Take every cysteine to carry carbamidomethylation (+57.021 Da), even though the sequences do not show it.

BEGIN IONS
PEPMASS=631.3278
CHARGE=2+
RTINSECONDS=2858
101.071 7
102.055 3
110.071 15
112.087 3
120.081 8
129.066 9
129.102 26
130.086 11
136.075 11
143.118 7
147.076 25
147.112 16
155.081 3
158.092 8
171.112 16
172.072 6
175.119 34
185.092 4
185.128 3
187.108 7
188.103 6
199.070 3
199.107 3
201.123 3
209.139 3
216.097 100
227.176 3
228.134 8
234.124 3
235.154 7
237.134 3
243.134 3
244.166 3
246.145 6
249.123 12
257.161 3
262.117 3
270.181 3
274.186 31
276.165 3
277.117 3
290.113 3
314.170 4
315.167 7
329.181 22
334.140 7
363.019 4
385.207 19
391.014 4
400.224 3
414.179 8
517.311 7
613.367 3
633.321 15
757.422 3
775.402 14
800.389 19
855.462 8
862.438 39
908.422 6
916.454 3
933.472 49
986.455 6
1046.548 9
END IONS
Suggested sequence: TNIASGNSLQTR [0.99]
Modified residues: none | Calculated mass: 1260.6422 Da | Cleavages seen: 7 of 11 | Source protein: Importin subunit alpha-5 (KPNA1, P52294) | Location: 152-163 | Organism: Homo sapiens | Observed mass: 1260.641 Da
What each peak is:
175.119  y1
276.165  y2
517.311  y4
775.402  y7
862.438  y8
933.472  y9
1046.548  y10
216.097  b2
329.181  b3
400.224  b4
158.092  y1-NH3
916.454  y9-NH3
199.070  b2-NH3
188.103  a2
172.072  internal GN
185.128  internal IA
201.123  internal SL
228.134  internal NI
315.167  internal NSL
101.071  imm. Q
112.087  imm. R-NH3

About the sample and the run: Sampled organism(s): Homo sapiens. Sample details: strain: K562; treatment: none (nuclear proteome); extract: nuclear extract, FASP digest; method: label-free, UPS2 spike-in. Ions fragmented via HCD.